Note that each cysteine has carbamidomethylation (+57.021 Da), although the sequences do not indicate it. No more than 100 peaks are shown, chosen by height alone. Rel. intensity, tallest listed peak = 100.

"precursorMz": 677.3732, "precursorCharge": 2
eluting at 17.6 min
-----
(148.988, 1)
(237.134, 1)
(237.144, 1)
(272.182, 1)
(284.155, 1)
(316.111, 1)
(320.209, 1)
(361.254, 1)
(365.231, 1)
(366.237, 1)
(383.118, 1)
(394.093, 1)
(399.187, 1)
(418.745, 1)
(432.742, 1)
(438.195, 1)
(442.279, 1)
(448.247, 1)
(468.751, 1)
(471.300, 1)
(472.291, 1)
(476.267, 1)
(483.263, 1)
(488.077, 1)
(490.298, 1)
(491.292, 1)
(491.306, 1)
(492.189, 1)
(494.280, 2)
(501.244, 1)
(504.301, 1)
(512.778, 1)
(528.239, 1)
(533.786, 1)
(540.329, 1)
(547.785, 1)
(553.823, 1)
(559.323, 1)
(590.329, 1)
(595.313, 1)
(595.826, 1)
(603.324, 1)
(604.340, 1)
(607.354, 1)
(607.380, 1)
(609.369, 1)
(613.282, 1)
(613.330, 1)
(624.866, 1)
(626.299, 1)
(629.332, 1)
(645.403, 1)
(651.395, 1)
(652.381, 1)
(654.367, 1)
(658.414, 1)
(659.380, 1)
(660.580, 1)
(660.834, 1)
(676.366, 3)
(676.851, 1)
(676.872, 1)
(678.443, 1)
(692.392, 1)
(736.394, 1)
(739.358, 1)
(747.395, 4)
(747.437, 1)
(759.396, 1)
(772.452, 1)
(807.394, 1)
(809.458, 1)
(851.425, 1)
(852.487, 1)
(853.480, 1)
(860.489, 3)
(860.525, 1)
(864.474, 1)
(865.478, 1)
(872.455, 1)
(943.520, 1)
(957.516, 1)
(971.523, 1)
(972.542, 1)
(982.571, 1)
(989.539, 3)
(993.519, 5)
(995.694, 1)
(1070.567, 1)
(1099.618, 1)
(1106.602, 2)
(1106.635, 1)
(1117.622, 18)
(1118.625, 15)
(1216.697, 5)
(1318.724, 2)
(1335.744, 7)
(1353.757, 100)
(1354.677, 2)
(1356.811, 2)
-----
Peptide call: HVKELAGEELTK
Estimated probability: 0.99
PTMs: none | Molecular formula: C59H100N16O20 | Measured neutral mass: 1352.732 Da
What each peak is: y3 at 361.25 | y4 at 490.30 | y7 at 747.40 | y8 at 860.49 | y9 at 989.54 | y10 at 1117.62 | y10++ at 559.32 | y11 at 1216.70 | b2 at 237.13 | b3 at 365.23 | b4 at 494.28 | b5 at 607.35 | b8 at 864.47 | b8++ at 432.74 | b9 at 993.52 | b10 at 1106.60 | b11++ at 604.34 | y4-H2O at 472.29 | y9-H2O at 971.52 | y10-H2O at 1099.62 | b4-H2O at 476.27 | b5-NH3 at 590.33 | b11-H2O++ at 595.31 | b11-NH3++ at 595.83 | p at 1353.76 | b8 isotope at 865.48 | y10 isotope at 1118.63

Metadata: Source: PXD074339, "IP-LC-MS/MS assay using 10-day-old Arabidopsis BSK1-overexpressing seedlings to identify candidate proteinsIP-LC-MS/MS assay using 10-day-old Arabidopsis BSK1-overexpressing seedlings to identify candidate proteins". The origin of the sample is Arabidopsis thaliana. Recorded for this sample: material: seedlings; time: 10 days; extract: anti-GFP immunoprecipitation. Proteins were proteolysed with trypsin. Fragmentation by CID; spectra measured on timsTOF Pro.